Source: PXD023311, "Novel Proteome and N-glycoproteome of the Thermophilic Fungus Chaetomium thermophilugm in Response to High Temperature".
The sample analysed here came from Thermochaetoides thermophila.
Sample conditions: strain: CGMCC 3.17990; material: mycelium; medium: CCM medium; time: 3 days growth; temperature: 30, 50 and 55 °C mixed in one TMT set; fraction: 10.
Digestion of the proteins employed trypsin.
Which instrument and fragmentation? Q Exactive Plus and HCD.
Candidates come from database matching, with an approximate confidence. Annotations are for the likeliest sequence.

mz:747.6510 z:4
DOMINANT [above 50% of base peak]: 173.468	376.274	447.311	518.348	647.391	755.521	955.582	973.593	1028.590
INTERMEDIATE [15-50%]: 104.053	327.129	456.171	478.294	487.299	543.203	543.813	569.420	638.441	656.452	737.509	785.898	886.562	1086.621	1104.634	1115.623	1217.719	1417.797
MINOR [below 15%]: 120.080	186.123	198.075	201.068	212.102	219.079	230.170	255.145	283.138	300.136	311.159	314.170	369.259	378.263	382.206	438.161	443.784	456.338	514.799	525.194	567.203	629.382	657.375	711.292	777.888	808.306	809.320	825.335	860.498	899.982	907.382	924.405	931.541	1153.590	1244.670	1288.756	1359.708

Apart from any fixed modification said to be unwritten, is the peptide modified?
Yes, this peptide has a TMT 6/10/11-plex tag on the N-terminus and a TMT 6/10/11-plex tag on K24.

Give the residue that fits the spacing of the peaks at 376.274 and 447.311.
The gap amounts to 71.037; the matching residue is alanine (A) at residue mass 71.037.

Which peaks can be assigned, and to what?
| m/z | ion |
|---|---|
| 647.391 | y4 |
| 518.348 | y3 |
| 955.582 | b7-H2O |
| 447.311 | y2 |
| 973.593 | b7 |
| 1028.590 | y8 |
| 755.521 | b5 |
| 376.274 | y1 |
| 104.053 | M immonium |
| 886.562 | b6 |
| 656.452 | b4 |
| 785.898 | y13^2+ |
| 1086.621 | b8-H2O |
| 1104.634 | b8 |
| 543.203 | PNDES internal |
| 569.420 | b3 |
| 1417.797 | b11 |
| 327.129 | PND internal |
| 737.509 | b5-H2O |
| 1115.623 | y9 |
| 456.171 | EPND internal |
| 638.441 | b4-H2O |
| 1217.719 | b9 |
| 860.498 | y6 |
| 283.138 | PAN internal |
| 230.170 | tag ion |
| 1288.756 | b10 |
| 212.102 | PN internal |
| 201.068 | MS-H2O internal |
| 629.382 | y4-H2O |
| 514.799 | y8^2+ |
| 931.541 | y7 |
| 219.079 | MS internal |
| 382.206 | PANV internal |
| 456.338 | b2 |
| 314.170 | LAE internal |
| 1244.670 | y10 |

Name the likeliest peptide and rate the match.
(tmt)-ILISVMSMLAEPNDESPANVEAAK(tmt)
Match confidence: 99%

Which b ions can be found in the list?
b2, b3, b4, b5, b6, b7, b8, b9, b10 and b11.

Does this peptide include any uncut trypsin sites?
Zero missed sites.